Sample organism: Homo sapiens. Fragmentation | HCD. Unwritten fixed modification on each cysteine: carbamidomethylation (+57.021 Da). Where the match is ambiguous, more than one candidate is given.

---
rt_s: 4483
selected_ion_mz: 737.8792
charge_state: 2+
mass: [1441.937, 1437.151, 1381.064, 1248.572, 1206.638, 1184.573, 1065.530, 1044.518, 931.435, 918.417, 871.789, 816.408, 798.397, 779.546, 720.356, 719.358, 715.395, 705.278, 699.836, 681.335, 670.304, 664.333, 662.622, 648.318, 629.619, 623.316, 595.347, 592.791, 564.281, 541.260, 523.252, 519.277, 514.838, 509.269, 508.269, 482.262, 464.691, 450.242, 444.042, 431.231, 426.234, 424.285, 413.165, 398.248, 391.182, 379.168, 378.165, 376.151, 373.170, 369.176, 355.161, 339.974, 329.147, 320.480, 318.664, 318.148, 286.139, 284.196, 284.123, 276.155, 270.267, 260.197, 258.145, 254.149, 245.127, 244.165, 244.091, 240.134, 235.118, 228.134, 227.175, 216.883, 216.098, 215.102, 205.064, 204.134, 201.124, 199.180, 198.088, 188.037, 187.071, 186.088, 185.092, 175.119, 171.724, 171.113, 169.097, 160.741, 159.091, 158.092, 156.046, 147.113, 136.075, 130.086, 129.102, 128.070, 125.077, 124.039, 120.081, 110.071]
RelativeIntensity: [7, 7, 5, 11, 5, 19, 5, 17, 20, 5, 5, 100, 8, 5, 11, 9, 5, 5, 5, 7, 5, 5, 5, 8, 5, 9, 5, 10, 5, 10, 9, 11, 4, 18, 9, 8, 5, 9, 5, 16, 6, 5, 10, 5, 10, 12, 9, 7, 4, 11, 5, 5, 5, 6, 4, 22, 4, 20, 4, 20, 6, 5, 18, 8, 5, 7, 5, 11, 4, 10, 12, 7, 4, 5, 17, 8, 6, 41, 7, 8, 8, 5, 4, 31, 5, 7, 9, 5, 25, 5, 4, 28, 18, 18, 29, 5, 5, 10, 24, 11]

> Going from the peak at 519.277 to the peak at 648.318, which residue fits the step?
Gap of 129.041 observed, consistent with residue mass 129.043 for glutamate (E).

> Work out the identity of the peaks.
147.113 y1 +K | 276.155 y2 +E | 391.182 y3 +D | 519.277 y4 +K | 648.318 y5 +E | 719.358 y6 +A | 816.408 y7 +P | 931.435 y8 +D | 1044.518 y9 +L | 1248.572 y11 +GM[+15.9949] | 681.335 y12(2+) +L | 227.175 b2 +LL | 284.196 b3 +G | 431.231 b4 +M[+15.9949] | 129.102 y1-H2O | 130.086 y1-NH3 | 258.145 y2-H2O | 373.170 y3-H2O | 798.397 y7-H2O | 1184.573 y11-CH4SO | 595.347 b6-CH4SO | 199.180 a2 | 284.123 int DPA | 318.148 int LGM[+15.9949] | 376.151 int M[+15.9949]LD | 413.165 int DPAE | 426.234 int PAEK | 541.260 int PAEKD | 670.304 int PAEKDE

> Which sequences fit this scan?
* LLGM[+15.9949]LDPAEKDEK | near certain